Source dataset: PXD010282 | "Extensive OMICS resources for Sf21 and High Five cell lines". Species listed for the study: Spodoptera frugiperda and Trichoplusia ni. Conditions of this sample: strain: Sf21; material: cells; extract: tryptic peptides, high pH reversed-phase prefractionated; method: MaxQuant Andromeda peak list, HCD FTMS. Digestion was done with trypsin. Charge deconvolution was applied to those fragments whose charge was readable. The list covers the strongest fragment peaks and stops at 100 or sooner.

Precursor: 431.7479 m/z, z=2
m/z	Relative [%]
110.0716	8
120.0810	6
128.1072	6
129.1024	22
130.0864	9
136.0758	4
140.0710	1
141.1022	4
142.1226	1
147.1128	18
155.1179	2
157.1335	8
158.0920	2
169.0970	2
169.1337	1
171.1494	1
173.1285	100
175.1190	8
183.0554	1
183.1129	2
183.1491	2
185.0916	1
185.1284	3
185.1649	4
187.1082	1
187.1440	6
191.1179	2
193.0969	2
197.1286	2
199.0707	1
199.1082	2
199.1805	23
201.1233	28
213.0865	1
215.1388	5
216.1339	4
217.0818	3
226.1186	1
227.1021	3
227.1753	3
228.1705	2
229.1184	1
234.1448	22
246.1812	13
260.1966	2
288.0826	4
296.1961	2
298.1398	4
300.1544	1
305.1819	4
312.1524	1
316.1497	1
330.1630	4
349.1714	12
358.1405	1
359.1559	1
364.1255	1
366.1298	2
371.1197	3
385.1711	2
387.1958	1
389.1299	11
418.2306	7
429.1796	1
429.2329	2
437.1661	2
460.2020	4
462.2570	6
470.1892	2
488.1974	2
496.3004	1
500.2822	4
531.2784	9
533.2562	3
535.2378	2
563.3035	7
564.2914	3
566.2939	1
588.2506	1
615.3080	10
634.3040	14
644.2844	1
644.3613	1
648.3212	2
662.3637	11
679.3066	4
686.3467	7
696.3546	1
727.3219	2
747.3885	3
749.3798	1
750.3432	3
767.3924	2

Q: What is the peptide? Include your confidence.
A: TVVTIDSK (99%)

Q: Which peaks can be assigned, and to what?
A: y1-H2O 129.1024 | y1-NH3 130.0864 | y1 147.1128 | a2 173.1285 | b2-H2O 183.1129 | int. TI-CO 187.1440 | int. TI-H2O 197.1286 | b2 201.1233 | int. TI 215.1388 | y2-H2O 216.1339 | int. ID 229.1184 | y2 234.1448 | int. IDS-H2O 298.1398 | int. IDS 316.1497 | int. TID 330.1630 | y3 349.1714 | int. VTID 429.2329 | y4 462.2570 | y5 563.3035 | y6-H2O 644.3613